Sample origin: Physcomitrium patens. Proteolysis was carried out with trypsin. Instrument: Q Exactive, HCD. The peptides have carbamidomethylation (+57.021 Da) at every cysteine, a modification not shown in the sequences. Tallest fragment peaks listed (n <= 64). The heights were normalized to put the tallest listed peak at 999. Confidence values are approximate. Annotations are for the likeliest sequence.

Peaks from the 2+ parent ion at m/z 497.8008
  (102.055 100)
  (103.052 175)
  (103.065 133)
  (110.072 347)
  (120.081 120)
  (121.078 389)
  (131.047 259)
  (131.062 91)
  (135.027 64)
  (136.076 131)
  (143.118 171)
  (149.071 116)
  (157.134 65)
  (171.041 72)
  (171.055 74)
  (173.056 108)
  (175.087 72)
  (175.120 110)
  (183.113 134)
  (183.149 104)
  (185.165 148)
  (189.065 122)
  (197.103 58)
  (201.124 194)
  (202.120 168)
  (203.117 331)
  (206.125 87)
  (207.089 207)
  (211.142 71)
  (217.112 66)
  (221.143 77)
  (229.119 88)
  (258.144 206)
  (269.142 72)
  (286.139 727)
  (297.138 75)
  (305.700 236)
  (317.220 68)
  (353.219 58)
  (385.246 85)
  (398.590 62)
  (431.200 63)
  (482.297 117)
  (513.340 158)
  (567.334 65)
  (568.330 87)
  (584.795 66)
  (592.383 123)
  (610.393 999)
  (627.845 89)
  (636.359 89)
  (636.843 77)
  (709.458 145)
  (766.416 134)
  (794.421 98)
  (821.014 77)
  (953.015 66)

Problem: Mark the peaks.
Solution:
y3	317.220
y5	513.340
y6	610.393
y6^2	305.700
y7	709.458
b2	173.056
b3	286.139
a3	258.144

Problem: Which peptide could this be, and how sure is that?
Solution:
1. GDIVPPVGLK, probability 99%

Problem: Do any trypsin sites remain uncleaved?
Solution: None present.

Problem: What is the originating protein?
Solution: thioredoxin-dependent peroxiredoxin (LOC112287191, A0A2K1JX47), residues 76 to 85.

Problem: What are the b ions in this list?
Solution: b2 and b3.

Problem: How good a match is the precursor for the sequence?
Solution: We calculate m/z 497.8002, so the error is +1.2 ppm.